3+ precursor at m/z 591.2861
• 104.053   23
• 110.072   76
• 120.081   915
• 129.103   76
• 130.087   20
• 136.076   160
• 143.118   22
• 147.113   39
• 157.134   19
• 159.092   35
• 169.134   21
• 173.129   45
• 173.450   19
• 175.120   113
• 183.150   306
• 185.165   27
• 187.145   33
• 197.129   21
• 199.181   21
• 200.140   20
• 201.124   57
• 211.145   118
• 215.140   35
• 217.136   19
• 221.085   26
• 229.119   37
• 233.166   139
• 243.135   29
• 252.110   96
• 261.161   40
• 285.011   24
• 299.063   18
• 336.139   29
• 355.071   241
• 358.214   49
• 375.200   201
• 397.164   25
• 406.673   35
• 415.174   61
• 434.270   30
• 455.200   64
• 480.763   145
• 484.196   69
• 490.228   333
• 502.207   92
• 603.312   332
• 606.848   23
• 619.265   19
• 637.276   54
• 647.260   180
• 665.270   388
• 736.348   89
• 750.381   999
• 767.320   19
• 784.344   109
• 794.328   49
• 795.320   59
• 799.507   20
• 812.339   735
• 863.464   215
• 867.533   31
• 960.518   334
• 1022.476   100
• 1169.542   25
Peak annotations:
m/z 175.120: y1+ +R
m/z 375.200: y3+ +AE
m/z 490.228: y4+ +D
m/z 603.312: y5+ +I
m/z 750.381: y6+ +F
m/z 863.464: y7+ +I
m/z 960.518: y8+ +P
m/z 480.763: y8++
m/z 252.110: b2+ +HN
m/z 415.174: b3+ +Y
m/z 502.207: b4+ +S
m/z 665.270: b5+ +Y
m/z 812.339: b6+ +F
m/z 406.673: b6++
m/z 455.200: b7++ +P
m/z 1022.476: b8+ +I
m/z 1169.542: b9+ +F
m/z 397.164: b3-H2O+
m/z 484.196: b4-H2O+
m/z 647.260: b5-H2O+
m/z 794.328: b6-H2O+
m/z 795.320: b6-NH3+
m/z 637.276: a5+
m/z 784.344: a6+
m/z 183.150: int PI-CO
m/z 201.124: int ID-CO
m/z 211.145: int PI
m/z 229.119: int ID
m/z 233.166: int IF-CO
m/z 261.161: int IF
m/z 358.214: int FPI
m/z 110.072: imm H
m/z 120.081: imm F
m/z 136.076: imm Y
Peptide call: HNYSYFPIFIDAER (secure)
Bonds covered: 11 of 13; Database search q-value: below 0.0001; Precursor neutral mass: 1770.836 Da; Stretches of unproven order: H1-N2, A12-E13

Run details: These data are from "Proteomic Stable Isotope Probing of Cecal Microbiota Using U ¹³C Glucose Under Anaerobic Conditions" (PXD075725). Sample details: organism: mouse cecal microbiota; treatment: 100% U-13C glucose labelling; medium: deoxygenated M9 medium with 0.3 g/L sodium thioglycolate; setting: anaerobic incubation. Digestion was done with trypsin. Fragmentation was carried out by HCD, with Orbitrap Fusion Lumos as the instrument.